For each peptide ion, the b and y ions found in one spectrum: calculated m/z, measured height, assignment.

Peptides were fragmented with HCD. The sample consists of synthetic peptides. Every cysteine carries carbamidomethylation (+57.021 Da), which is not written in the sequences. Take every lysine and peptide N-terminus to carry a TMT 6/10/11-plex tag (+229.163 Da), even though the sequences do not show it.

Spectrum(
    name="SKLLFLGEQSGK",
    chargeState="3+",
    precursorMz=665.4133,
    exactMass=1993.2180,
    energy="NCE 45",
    MZ=[317.202, 337.734, 376.276, 394.276, 433.297, 450.818, 520.329, 524.352, 580.894, 609.405, 648.388, 673.926, 674.460, 777.430, 787.544, 834.452, 900.628, 947.536, 1047.697, 1094.604, 1160.781, 1207.688, 1217.802, 1346.845],
    RelativeIntensity=[10, 36, 25, 80, 37, 100, 58, 42, 9, 10, 21, 5, 23, 7, 26, 32, 24, 11, 11, 7, 4, 2, 3, 2],
    assignment=["b1", "b2²⁺", "y1", "b3²⁺", "y2", "b4²⁺", "y3", "b5²⁺", "b6²⁺", "b7²⁺", "y4", "b8²⁺", "b2", "y5", "b3", "y6", "b4", "y7", "b5", "y8", "b6", "y9", "b7", "b8"]
)

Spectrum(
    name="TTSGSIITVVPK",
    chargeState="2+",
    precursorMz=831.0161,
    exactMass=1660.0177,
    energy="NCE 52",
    MZ=[331.218, 376.276, 432.266, 473.328, 519.298, 572.397, 576.319, 663.351, 776.435, 889.519, 990.567],
    RelativeIntensity=[33, 25, 17, 45, 16, 2, 35, 100, 33, 12, 4],
    assignment=["b1", "y1", "b2", "y2", "b3", "y3", "b4", "b5", "b6", "b7", "b8"]
)

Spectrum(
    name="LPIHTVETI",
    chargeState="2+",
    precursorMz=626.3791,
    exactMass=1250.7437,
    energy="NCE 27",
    MZ=[132.102, 233.150, 343.254, 345.729, 362.192, 396.252, 445.787, 461.261, 510.308, 553.391, 560.832, 562.308, 690.450, 699.367, 791.498, 890.566, 909.504, 1019.609],
    RelativeIntensity=[3, 7, 6, 13, 4, 42, 25, 2, 100, 10, 52, 3, 13, 2, 6, 5, 3, 3],
    assignment=["y1", "y2", "b1", "b4²⁺", "y3", "b5²⁺", "b6²⁺", "y4", "b7²⁺", "b3", "b8²⁺", "y5", "b4", "y6", "b5", "b6", "y8", "b7"]
)

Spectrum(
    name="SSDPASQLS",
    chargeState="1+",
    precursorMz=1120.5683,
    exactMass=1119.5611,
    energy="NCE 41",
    MZ=[317.202, 404.234, 519.261, 616.314, 687.351, 774.383, 902.442],
    RelativeIntensity=[13, 13, 100, 6, 8, 5, 3],
    assignment=["b1", "b2", "b3", "b4", "b5", "b6", "b7"]
)